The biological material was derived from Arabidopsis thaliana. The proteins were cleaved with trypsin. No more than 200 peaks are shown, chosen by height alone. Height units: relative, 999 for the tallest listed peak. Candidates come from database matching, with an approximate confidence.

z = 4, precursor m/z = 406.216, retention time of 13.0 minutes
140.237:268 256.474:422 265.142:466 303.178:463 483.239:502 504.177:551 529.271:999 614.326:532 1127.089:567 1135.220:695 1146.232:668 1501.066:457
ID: RVEHGIDTGKPEQR
Chance of being right: 60%
Alternative assignments: none of these [40%]
Neutral mass: 1620.835 Da
Ions assigned:
y2 303.178
y4 529.271
y4(2+) 265.142
b9(2+) 483.239